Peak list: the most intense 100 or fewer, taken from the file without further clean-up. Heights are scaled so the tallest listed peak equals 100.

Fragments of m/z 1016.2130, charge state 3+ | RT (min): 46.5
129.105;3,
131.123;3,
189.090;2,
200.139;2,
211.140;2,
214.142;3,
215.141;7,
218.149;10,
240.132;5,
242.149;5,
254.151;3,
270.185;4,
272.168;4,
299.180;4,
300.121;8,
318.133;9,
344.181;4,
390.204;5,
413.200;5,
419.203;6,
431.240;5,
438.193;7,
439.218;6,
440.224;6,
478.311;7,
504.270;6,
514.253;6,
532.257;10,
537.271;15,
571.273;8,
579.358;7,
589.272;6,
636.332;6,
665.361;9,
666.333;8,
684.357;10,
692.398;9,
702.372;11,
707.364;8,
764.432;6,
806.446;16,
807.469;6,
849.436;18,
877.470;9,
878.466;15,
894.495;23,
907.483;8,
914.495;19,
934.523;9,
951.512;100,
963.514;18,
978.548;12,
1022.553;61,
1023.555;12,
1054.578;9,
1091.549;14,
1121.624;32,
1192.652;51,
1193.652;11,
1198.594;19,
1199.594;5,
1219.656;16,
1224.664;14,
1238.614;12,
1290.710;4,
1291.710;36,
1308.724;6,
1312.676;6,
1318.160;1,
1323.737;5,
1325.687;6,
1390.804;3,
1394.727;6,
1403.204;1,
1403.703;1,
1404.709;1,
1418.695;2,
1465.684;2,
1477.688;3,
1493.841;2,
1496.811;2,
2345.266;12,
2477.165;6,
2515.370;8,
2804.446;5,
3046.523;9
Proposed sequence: STELTGLFLEKPPENVVAVAGSDITFIAK [very strong]
Formula: C139H224N32O44 | Calculated mass: 3045.6274 Da | Precursor mass error: -3.4 ppm | Bond coverage: 20 of 28 | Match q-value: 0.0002 | Measured neutral mass: 3045.617 Da
Explained peaks: b2 (189.090), y2-H2O (200.139), LT internal (215.141), y2 (218.149), AVA internal (242.149), b3-H2O (300.121), b3 (318.133), TEL internal (344.181), FLE internal (390.204), b4-H2O (413.200), y4 (478.311), a5 (504.270), b5-H2O (514.253), b5 (532.257), PPENV internal (537.271), b6-H2O (571.273), y5 (579.358), b6 (589.272), PPENVV internal (636.332), b7-H2O (684.357), b7 (702.372), y7 (807.469), b8 (849.436), y8-NH3 (877.470), b16++ (878.466), y8 (894.495), y18++ (914.495), y9 (951.512), b18++ (963.514), y19++ (978.548), y10 (1022.553), y10 isotope (1023.555), b10 (1091.549), y11 (1121.624), y12 (1192.652), y12 isotope (1193.652), b11 (1219.656), y13 (1291.710), y25++ (1308.724), y14 (1390.804), y22 (2345.266), y24 (2515.370)

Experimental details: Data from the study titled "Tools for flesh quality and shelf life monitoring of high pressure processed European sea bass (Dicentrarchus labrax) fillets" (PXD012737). The biological source of the sample is Dicentrarchus labrax. Sample details: run type: pooled QC. Digestion protease: trypsin. Instrument of acquisition: TripleTOF 5600.